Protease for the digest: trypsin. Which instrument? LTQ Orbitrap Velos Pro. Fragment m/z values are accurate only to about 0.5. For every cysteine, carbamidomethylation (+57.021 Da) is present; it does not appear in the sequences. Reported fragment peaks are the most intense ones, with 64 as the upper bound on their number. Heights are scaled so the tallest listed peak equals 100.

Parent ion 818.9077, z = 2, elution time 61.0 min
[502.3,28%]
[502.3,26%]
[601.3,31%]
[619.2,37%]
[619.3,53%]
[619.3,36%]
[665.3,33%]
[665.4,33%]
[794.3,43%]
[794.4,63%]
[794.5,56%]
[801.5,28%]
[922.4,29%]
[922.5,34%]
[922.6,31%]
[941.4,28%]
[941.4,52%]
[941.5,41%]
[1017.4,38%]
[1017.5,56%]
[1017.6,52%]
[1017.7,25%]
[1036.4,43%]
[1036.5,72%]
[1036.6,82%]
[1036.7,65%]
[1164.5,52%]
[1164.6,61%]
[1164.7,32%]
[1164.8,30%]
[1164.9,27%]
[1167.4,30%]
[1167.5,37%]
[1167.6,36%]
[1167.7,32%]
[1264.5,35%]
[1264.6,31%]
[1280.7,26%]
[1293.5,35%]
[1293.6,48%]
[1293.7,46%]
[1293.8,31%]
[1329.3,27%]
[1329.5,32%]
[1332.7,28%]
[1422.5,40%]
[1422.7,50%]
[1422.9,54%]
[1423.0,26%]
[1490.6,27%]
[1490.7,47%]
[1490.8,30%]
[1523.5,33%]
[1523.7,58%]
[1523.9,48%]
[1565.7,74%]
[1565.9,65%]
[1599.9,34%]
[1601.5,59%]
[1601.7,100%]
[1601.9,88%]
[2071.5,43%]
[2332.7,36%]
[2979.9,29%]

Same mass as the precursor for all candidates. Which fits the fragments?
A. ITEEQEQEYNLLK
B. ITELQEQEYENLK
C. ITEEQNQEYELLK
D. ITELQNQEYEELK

Choose C, ITEEQNQEYELLK. Matching b and y ions: 8 for A, 4 for B, 12 for C and 4 for D.

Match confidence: very strong
Labelled peaks: 502.3 [y4+], 601.3 [b5+], 665.4 [y5+], 794.4 [y6+], 922.5 [y7+], 1036.6 [y8+], 1164.6 [y9+], 1264.5 [b10+], 1293.6 [y10+], 1422.9 [y11+], 1490.7 [b12+], 1523.7 [y12+]